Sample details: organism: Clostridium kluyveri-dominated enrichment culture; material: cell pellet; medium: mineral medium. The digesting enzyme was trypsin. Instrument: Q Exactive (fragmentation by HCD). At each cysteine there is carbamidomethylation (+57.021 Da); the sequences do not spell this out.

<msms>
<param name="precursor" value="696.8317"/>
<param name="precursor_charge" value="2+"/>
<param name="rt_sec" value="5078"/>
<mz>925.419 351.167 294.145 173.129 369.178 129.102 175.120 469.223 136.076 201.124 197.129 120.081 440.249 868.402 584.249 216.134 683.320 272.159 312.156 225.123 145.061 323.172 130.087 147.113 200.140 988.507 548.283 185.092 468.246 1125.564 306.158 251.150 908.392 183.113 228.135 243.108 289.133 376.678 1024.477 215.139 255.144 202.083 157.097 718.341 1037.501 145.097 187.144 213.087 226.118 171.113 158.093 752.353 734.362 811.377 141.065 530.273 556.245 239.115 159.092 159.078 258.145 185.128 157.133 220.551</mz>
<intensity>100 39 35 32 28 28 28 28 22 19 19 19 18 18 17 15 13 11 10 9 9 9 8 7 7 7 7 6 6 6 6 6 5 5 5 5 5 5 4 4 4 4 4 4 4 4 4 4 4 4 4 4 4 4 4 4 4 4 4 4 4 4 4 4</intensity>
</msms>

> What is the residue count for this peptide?
13 amino acid residues.

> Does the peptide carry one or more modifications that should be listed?
Yes, as follows: cyclisation to pyroglutamate on the N-terminus.

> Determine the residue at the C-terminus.
Arginine (R).

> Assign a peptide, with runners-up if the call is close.
[Gln->pyro-Glu]-QISGVGGQVDYMR, high

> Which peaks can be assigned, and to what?
int(GV-CO) 129.102, Y immonium 136.076, int(SG) 145.061, int(GV) 157.097, y(1)-NH3 158.093, int(IS-CO) 173.129, y(1) 175.120, int(IS-H2O) 183.113, a(2) 197.129, int(QV-CO) 200.140, int(IS) 201.124, b(2) 225.123, int(QV) 228.135, int(GGQ) 243.108, int(ISG) 258.145, y(2)-NH3 289.133, b(3)-H2O 294.145, y(2) 306.158, b(3) 312.156, b(4)-H2O 351.167, b(4) 369.178, a(5) 440.249, b(5) 468.246, y(3) 469.223, y(4) 584.249, y(5) 683.320, y(6) 811.377, y(7) 868.402, y(8)-NH3 908.392, y(8) 925.419, y(9) 1024.477

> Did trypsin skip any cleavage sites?
None present.